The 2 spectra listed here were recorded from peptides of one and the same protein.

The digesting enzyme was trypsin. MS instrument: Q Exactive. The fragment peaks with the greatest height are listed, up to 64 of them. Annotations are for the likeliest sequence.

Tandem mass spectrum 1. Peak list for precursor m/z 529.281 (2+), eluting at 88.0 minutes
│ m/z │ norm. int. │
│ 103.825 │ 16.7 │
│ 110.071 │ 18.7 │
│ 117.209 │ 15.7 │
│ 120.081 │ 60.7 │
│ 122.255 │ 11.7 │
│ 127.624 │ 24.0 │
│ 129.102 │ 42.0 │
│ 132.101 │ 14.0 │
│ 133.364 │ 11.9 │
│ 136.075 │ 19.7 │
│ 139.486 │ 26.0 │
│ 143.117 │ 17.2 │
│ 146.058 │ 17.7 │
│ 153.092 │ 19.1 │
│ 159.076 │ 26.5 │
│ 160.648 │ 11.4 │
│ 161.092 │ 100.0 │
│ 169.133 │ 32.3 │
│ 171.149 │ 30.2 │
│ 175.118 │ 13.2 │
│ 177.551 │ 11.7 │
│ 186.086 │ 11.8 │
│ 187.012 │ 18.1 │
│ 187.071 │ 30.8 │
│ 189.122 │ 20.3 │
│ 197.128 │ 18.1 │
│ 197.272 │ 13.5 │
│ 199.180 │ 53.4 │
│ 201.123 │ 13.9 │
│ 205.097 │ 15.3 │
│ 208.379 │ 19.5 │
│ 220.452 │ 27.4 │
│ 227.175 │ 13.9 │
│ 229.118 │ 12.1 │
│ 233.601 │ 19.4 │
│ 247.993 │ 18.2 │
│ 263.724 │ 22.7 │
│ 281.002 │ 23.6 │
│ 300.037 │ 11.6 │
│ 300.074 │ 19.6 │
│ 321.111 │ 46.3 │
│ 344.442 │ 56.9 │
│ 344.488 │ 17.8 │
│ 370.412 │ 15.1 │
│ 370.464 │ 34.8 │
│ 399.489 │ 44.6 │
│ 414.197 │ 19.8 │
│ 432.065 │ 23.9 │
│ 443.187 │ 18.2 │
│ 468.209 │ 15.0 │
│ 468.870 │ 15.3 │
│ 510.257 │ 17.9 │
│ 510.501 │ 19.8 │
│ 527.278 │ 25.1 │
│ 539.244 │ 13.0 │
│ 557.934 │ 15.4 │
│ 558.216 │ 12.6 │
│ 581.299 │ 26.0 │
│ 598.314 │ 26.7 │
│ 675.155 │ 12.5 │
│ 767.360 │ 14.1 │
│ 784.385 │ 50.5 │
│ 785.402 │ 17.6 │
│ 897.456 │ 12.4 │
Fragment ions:
161.092 y2
227.175 b2
527.278 b5
598.314 b6
784.385 b8
897.456 b9
510.257 b5-NH3
581.299 b6-NH3
767.360 b8-NH3
199.180 a2
414.197 internal-LDNA
Rank 1: LLDNAAADLAA, very high, 99%

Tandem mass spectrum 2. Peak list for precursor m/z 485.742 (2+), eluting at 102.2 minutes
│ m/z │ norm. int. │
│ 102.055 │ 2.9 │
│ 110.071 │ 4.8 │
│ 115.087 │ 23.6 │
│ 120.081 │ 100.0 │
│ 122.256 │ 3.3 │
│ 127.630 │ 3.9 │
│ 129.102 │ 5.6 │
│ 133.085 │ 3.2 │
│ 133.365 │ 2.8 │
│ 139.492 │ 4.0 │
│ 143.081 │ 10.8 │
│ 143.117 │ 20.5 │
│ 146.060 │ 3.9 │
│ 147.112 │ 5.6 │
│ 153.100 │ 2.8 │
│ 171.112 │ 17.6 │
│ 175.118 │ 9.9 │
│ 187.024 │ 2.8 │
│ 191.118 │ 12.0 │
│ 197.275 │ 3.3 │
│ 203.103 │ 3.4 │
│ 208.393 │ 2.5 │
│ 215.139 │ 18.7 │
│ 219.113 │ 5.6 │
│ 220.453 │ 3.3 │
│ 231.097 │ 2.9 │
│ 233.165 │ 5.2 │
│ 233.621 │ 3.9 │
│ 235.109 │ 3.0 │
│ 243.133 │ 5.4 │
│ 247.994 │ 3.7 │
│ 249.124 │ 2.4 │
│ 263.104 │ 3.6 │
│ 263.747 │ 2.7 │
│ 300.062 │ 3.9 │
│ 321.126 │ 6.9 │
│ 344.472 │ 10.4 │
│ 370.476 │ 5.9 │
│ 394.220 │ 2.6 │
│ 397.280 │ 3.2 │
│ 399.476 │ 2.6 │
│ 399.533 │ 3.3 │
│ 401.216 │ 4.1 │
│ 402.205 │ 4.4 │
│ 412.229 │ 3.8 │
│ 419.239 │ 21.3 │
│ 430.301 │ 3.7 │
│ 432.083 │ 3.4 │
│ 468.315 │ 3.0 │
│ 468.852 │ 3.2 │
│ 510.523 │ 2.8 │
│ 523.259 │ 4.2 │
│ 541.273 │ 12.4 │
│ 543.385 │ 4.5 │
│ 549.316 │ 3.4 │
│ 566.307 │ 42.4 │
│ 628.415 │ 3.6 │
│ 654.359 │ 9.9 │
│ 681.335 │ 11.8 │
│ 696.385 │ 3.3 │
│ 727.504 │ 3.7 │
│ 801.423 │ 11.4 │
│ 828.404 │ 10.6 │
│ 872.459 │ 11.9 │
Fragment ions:
175.118 y1
419.239 y3
566.307 y4
681.335 y5
828.404 y6
143.081 b2
115.087 a2
191.118 internal-AF-CO
219.113 internal-AF
235.109 internal-FD-CO
263.104 internal-FD
120.081 Imm-F
Rank 1: AAFDFPFR, very high, 98%

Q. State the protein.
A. Large ribosomal subunit protein uL5 (rplE, P62401, Escherichia coli).

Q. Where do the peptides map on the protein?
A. LLDNAAADLAA (49-59), AAFDFPFR (171-178).

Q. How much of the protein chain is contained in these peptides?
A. The coverage comes to 19 of 179 residues, or 11%.